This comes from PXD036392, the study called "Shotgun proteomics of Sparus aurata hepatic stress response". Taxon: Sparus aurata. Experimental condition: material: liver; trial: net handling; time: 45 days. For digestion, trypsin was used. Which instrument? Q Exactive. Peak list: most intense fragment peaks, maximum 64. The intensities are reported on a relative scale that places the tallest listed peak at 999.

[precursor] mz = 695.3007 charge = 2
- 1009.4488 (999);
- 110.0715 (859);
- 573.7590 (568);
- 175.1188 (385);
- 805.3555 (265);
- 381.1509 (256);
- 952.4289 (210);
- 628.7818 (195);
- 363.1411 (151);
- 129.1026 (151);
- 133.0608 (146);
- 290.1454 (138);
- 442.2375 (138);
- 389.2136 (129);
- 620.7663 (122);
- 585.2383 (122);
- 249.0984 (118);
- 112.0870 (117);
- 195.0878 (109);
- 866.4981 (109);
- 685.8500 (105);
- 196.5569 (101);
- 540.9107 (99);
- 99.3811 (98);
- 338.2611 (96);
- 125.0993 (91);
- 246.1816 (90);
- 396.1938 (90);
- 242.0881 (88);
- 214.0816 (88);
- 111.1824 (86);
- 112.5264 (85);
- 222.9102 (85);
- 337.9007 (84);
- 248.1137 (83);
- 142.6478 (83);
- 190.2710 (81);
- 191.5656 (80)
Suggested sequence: DQHGFC[+57.0215]QQVDR
Confidence: almost certain
PTMs: carbamidomethylation on C6
Molecular formula: C56H84N20O20S
Calculated monoisotopic mass: 1388.5891 Da
Precursor mass error: -1.7 ppm
Intensity explained: 65%
Backbone bonds with an ion: 7 of 10
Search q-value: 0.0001
Protein's organism: Sparus aurata
Neutral mass: 1388.587 Da
Order not shown by the fragments: D1-Q2, C6-Q8
Identified fragments: 110.0715 imm H, 112.0870 imm R-NH3, 175.1188 y1, 195.0878 HG internal, 290.1454 y2, 363.1411 b3-H2O, 381.1509 b3, 389.2136 y3, 573.7590 y9++, 585.2383 b5, 628.7818 y10-H2O++, 805.3555 y6, 952.4289 y7, 1009.4488 y8